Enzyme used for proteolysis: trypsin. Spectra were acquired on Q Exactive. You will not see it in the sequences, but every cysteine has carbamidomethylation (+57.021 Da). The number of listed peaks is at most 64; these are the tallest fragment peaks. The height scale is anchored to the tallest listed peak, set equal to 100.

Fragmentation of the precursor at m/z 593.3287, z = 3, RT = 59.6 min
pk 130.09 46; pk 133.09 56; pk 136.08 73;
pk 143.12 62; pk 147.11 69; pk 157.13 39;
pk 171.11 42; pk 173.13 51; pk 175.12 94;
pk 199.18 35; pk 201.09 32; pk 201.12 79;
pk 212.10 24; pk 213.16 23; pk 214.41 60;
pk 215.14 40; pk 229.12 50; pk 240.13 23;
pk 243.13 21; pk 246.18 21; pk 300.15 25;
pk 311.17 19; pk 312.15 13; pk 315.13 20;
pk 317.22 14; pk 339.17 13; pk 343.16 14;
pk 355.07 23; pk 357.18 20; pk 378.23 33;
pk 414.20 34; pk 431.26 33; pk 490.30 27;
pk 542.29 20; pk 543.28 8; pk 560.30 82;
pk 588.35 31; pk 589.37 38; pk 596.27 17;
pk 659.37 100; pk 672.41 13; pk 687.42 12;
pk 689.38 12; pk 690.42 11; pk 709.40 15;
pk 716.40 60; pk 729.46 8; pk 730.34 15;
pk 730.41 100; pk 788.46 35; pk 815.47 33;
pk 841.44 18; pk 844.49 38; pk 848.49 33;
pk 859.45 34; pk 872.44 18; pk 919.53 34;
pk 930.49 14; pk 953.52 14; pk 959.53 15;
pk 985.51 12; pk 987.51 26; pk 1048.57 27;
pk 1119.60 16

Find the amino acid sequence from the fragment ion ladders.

Precursor m/z 593.3287, charge 3+, neutral mass 1776.964 Da.

Take water plus a proton (19.018) as the start and read the y series from the C-terminus:
y1 147.11: +128.09 = K
y2 246.18: +99.07 = V
y3 317.22: +71.04 = A
y4 431.26: +114.04 = N
y5 560.30: +129.04 = E
y6 659.37: +99.07 = V
y7 730.41: +71.04 = A
y8 859.45: +129.04 = E
y9 930.49: +71.04 = A
y10 987.51: +57.02 = G
The gap from the last y ion to the whole peptide (MH+) is 790.46, which corresponds to unidentified residues

Start at 1.007 (a proton) and follow the b series from the N-terminus:
b(n) 490.30: +489.29 = unidentified residues
b(n) 589.37: +99.07 = V
b(n) 690.42: +101.05 = T
b(n) 848.49: +158.07 = tentatively A + S, or G + T, order unknown
b(n) 919.53: +71.04 = A
b(n) 1048.57: +129.04 = E
b(n) 1119.60: +71.03 = A

The complement of y 987.51 lies 101.05 from b 690.42: T

Partial sequence: {489.29}VTTGAEAVENAVK.

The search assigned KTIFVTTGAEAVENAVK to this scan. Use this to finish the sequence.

The gap of 489.29 is KTIF, calculated 489.295.
Peptide mass: 1776.962 Da (calculated).

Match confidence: almost certain, 99%
Fragment matches:
* 130.09 = y(1)-NH3
* 147.11 = y(1)
* 246.18 = y(2)
* 300.15 = EAV internal
* 315.13 = ENA internal
* 317.22 = y(3)
* 343.16 = VEN internal
* 414.20 = AVEN internal
* 431.26 = y(4)
* 490.30 = b(4)
* 542.29 = y(5)-H2O
* 543.28 = y(5)-NH3
* 560.30 = y(5)
* 589.37 = b(5)
* 659.37 = y(6)
* 672.41 = b(6)-H2O
* 690.42 = b(6)
* 730.41 = y(7)
* 841.44 = y(8)-H2O
* 848.49 = b(8)
* 859.45 = y(8)
* 919.53 = b(9)
* 930.49 = y(9)
* 987.51 = y(10)
* 1048.57 = b(10)
* 1119.60 = b(11)